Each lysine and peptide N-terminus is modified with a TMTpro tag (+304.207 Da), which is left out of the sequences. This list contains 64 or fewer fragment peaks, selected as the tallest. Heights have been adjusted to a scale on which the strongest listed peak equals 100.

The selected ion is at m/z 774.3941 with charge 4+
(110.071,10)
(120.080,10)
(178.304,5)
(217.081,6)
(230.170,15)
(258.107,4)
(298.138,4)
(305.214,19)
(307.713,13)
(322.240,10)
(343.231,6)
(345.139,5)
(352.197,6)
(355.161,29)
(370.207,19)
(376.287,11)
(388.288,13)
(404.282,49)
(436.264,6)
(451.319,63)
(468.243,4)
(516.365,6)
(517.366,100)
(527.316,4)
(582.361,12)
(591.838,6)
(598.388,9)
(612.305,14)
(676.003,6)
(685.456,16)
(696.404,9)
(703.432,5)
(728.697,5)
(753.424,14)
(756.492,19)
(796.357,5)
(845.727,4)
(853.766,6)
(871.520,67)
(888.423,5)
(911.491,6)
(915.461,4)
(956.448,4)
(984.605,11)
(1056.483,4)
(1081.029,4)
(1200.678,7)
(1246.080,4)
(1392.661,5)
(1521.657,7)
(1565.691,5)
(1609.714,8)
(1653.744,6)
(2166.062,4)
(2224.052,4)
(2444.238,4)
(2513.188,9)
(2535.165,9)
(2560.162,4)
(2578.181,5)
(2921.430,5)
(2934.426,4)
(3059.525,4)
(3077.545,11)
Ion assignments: y1 = 451.32; y2 = 582.36; y3 = 696.40; y4 = 753.42; y6 = 911.49; y14 = 1653.74; y19 = 2224.05; y23 = 2578.18; b1 = 404.28; b2 = 517.37; b4 = 685.46; b5 = 756.49; b6 = 871.52; b7 = 984.61; b9 = 1200.68; b23 = 2513.19; y23-H2O = 2560.16; b19-H2O = 2166.06; a1 = 376.29; internal SE = 217.08; internal EQ = 258.11; internal SEQ = 345.14; internal PAAD = 355.16; internal PAADL = 468.24; whole tag = 305.21
Best hit: VIPAADLSEQISTAGTEASGTGNMK plus a calcium ion in place of two protons (+37.947 Da), site not determined
Match confidence: 0.90
Precursor neutral mass: 3093.547 Da

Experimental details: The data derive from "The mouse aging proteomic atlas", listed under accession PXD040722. Sample organism: Mus musculus. Sample details: strain: C57BL/6J; genotype: wild type; mixed in run: ages 6, 15, 24 and 30 months. Proteins were cut into peptides with trypsin. Acquisition was done on Orbitrap Fusion Lumos.